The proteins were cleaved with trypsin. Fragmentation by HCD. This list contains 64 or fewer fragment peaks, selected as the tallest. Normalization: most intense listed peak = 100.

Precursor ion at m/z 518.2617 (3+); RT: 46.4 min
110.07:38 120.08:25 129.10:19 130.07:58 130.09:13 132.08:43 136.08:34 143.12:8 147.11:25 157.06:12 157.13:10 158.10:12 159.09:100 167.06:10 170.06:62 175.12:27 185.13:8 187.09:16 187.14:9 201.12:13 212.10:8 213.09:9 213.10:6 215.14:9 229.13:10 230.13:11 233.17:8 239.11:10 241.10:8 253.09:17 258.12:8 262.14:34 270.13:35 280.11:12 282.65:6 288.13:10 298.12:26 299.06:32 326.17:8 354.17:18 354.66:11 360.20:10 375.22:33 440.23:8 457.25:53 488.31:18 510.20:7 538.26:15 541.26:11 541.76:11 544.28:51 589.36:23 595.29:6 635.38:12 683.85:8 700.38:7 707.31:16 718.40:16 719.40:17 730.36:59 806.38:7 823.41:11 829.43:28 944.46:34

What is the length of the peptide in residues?
It contains 13 residues.

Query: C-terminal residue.
R, that is, arginine.

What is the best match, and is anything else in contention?
WALTHDVWSPNAR
Reliability: 99%
Runners-up: n/a

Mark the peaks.
imm W = 159.09, y6 = 730.36, y4 = 457.25, y5 = 544.28, imm H = 110.07, y8 = 944.46, y7 = 829.43, y1 = 175.12, y1-NH3 = 158.10, y9++ M+1 = 541.76, a2 = 230.13, y9++ = 541.26, b7 = 823.41, y3 = 360.20, y4++ = 229.13, y4-NH3 = 440.23, b2 = 258.12, y12++ = 683.85

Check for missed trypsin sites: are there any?
There are none.

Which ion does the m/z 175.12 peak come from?
The identity of the m/z 175.12 peak is y1: the last residue (R), charge 1+.

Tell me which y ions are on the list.
y1, y3, y4, y5, y6, y7, y8, y9 and y12.